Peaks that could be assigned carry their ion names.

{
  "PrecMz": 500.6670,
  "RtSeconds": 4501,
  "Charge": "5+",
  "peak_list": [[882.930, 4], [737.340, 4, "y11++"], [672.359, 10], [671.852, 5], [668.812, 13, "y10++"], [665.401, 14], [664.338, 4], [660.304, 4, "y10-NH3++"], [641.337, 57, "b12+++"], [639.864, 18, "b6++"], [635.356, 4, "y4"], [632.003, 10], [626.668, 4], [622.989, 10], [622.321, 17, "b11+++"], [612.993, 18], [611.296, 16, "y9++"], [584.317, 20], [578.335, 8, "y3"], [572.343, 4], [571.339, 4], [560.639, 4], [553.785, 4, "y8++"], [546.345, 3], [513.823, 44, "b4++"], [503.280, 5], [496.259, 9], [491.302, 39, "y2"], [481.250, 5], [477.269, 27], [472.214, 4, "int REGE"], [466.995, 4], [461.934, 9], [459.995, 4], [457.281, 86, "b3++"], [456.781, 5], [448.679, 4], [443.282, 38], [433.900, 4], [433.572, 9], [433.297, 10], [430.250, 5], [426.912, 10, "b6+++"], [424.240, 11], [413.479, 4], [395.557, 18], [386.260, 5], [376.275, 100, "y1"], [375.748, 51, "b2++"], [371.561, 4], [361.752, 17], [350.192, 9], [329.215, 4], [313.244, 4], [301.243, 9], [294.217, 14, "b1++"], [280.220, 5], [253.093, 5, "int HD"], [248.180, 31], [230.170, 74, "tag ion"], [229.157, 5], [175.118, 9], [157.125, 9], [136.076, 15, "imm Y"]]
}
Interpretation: [TMT6plex]-K[TMT6plex]YYLHDDREGEGSDK[TMT6plex]
Probability: 0.99
Mods: a TMT 6/10/11-plex tag on the N-terminus, a TMT 6/10/11-plex tag on K1 and a TMT 6/10/11-plex tag on K15
Monoisotopic mass: 2498.3010 Da
Matched intensity: 60%
Bond coverage: 11 of 14
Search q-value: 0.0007
Source protein: Thyroid hormone receptor-associated protein 3 (THRAP3, Q9Y2W1)
Organism: Homo sapiens
Stretches of unproven order: R8-E11

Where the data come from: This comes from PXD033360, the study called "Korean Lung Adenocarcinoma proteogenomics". Source organism: Homo sapiens. Digest: trypsin. The measurements used Q Exactive as the mass spectrometer and HCD for fragmentation.